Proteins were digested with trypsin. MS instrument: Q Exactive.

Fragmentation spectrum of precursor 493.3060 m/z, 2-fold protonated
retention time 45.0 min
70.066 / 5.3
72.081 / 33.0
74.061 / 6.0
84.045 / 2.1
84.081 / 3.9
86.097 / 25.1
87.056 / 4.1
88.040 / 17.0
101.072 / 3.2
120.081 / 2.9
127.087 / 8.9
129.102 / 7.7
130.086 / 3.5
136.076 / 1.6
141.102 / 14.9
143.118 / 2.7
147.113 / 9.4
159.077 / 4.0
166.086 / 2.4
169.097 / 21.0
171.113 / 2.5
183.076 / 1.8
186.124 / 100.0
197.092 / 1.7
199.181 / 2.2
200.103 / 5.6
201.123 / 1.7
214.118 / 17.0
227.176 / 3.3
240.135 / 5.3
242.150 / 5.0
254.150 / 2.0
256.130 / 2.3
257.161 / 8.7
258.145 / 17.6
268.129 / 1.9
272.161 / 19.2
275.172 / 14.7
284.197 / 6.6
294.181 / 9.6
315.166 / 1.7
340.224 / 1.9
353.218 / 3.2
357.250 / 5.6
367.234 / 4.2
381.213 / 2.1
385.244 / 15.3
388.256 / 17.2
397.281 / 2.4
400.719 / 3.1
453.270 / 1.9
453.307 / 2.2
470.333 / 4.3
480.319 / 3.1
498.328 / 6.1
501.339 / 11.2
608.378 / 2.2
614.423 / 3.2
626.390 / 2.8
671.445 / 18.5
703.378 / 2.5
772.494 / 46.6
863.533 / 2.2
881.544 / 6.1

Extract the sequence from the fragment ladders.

Since the precursor at m/z 493.3060 has charge 2+, its neutral mass is 984.597 Da.

The y series is read from the C-terminus and starts from water plus a proton (19.018):
y1 147.113: +128.095 = K
y2 275.172: +128.059 = Q
y3 388.256: +113.084 = L/I
y4 501.339: +113.083 = L/I
y5 614.423: +113.084 = L/I
y6 671.445: +57.022 = G
y7 772.494: +101.049 = T
The gap from the last y ion to the whole peptide (MH+) is 213.11, which corresponds to a gap, perhaps G + R, or N + V

b series (read from the N-terminus; start 1.007, a proton):
b2 214.118: +213.111 = a gap, perhaps G + R, or N + V
b3 315.166: +101.048 = T

These singly charged ions give only part of the sequence: <gap 213.111>TGLLLQK. Leu and Ile weigh the same, so both are written L.

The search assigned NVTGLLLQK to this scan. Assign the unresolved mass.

213.111 Da is NV, whose residues add up to 213.111.
The whole peptide comes to 984.597 Da, against 984.597 measured.

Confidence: near certain
Assigned peaks: 72.081 is immonium V, 74.061 is immonium T, 84.045 is immonium Q-17, 84.081 is immonium K-17, 86.097 is immonium L/I, 87.056 is a1, 101.072 is immonium Q, 129.102 is y1-18, 130.086 is y1-17, 143.118 is GL-28 internal, 147.113 is y1, 159.077 is TG internal, 171.113 is GL internal, 186.124 is a2, 197.092 is b2-17, 199.181 is LL-28 internal, 201.123 is VT internal, 214.118 is b2, 227.176 is LL internal, 242.150 is LQ internal, 254.150 is TGL-18 internal, 257.161 is y2-18, 258.145 is y2-17, 272.161 is TGL internal, 275.172 is y2, 284.197 is GLL internal, 315.166 is b3, 385.244 is TGLL internal, 388.256 is y3, 397.281 is GLLL internal, 501.339 is y4, 614.423 is y5, 671.445 is y6, 772.494 is y7